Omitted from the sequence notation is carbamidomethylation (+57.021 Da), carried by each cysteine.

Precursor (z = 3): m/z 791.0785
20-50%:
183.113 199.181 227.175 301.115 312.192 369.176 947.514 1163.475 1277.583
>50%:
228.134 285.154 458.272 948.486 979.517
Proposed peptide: INGEPTLLQKETVDLM[Oxidation]DVSPR
Est. probability: 0.90
PTMs: oxidation on M16
Molecular formula: C101H171N27O36S
Precursor error: +1.5 ppm
Backbone bonds with an ion: 4 of 20
Protein match: DNA-directed RNA polymerase subunit beta (rpoB, B8GZW7)
Organism: Caulobacter vibrioides
Precursor neutral mass: 2370.214 Da
Order not fixed by the main ion series: I1-N2, P5-D17, V18-R21
Identified fragments:
y4: 458.272
y17^2: 979.517
b2 +IN: 228.134
b3 +G: 285.154
y17-64^2: 947.514
internal-LL-28: 199.181
internal-LL: 227.175
internal-NGE: 301.115
internal-PTL: 312.192

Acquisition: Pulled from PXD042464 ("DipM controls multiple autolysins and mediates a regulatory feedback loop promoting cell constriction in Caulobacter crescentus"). organism=Caulobacter vibrioides. Protein cleavage by trypsin. Measured on Q Exactive Plus (HCD).